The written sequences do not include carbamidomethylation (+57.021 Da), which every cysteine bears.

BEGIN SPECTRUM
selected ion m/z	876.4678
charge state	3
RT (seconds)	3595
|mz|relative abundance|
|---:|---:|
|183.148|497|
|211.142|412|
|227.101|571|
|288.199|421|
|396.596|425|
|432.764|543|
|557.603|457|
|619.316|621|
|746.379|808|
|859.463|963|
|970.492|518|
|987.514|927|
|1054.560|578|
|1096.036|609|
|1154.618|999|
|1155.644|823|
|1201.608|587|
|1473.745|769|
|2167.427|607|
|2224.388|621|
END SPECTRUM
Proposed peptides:
1. RLLPLEAMETPEFLQLQNEISR | uncertain, 60%
Precursor neutral mass: 2626.382 Da
Annotation:
y6	746.379
y7	859.463
y8	987.514
y12	1473.745
b10	1154.618
y8-NH3	970.492

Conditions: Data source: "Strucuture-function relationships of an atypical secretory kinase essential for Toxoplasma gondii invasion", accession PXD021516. The origin of the sample is Toxoplasma gondii GT1. Toxoplasma gondii tachyzoites with the rhoptry kinase RON13 knocked down were compared with parental parasites. RON4 was immunoprecipitated and analysed by mass spectrometry to study the RON complex. The study aims to show how RON13 affects phosphorylation and invasion. enzyme=trypsin. The experiment used Q Exactive Plus as its mass spectrometer.